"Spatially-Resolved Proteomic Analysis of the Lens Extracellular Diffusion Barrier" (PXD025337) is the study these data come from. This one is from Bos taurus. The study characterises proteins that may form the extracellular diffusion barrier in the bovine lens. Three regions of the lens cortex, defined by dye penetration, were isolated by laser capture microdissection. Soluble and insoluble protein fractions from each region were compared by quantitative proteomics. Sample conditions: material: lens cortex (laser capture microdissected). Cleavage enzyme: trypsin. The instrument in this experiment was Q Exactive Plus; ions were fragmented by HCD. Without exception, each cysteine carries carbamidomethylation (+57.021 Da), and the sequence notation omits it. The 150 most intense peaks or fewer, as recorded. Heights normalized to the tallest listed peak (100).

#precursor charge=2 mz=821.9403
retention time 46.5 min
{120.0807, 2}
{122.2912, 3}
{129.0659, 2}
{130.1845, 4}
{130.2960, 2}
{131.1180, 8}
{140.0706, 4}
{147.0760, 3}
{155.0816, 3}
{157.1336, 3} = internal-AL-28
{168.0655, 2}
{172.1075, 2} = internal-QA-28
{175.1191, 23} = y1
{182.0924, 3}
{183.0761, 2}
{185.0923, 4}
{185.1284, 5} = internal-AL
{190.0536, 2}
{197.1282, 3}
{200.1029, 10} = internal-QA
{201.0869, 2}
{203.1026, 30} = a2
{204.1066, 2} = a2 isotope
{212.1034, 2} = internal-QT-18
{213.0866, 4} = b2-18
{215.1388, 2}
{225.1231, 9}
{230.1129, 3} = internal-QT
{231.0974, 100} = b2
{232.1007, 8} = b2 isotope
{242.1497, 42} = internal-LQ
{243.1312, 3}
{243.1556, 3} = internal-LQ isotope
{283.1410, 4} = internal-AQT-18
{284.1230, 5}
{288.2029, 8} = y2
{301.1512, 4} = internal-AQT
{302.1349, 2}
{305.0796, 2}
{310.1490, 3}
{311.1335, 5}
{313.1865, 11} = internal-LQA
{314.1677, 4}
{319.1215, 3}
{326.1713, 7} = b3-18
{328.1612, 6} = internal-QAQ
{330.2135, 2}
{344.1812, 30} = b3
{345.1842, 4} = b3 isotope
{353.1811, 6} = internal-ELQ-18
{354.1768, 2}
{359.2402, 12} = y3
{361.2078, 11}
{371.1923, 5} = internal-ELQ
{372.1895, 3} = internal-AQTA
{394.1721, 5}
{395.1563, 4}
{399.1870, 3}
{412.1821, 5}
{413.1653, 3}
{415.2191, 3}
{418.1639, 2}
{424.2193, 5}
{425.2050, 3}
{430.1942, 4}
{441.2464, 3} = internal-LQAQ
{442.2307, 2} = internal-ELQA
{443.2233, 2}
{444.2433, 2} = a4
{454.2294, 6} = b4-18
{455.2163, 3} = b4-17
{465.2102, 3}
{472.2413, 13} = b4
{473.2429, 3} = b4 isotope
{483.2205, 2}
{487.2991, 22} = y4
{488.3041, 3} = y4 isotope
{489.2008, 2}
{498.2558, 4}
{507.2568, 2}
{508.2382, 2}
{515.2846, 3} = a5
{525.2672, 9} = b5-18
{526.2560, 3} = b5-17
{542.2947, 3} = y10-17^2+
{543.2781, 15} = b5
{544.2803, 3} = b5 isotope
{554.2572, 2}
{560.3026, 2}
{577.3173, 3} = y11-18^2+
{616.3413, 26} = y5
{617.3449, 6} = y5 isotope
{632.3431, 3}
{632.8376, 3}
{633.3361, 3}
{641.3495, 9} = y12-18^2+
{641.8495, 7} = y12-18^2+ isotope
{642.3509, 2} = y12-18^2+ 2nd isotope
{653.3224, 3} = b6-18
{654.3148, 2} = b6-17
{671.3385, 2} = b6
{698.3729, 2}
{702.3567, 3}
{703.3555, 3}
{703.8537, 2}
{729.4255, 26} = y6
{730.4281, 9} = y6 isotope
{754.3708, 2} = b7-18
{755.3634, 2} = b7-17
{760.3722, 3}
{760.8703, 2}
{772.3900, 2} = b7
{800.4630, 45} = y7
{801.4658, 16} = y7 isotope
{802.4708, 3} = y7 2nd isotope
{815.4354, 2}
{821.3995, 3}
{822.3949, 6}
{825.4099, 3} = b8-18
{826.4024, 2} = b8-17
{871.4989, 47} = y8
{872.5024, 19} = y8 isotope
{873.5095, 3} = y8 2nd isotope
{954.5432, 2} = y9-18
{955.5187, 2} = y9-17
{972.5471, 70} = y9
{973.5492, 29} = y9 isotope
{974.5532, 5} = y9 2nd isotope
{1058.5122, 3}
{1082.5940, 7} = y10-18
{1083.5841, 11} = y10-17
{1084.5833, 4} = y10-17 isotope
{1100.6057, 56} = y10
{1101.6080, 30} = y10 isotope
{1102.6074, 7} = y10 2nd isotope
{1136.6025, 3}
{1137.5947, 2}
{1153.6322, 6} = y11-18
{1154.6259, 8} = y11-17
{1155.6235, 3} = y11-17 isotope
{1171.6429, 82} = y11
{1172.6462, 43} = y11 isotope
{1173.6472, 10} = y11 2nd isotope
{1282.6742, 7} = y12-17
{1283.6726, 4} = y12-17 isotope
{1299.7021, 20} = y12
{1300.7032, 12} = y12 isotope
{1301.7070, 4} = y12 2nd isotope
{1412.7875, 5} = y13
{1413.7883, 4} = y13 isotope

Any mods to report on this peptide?
Negative.

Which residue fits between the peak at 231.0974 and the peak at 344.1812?
Peak-to-peak difference 113.0838; matches leucine or isoleucine (L/I), residue mass 113.0841.

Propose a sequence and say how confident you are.
TELQAQTAALEQAIR
Assignment confidence: high

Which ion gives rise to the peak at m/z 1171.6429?
Peak m/z 1171.6429 -> y11: the last 11 residues (AQTAALEQAIR), charge 1+.

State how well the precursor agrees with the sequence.
The deviation from the calculated m/z of 821.9416 is -1.6 ppm.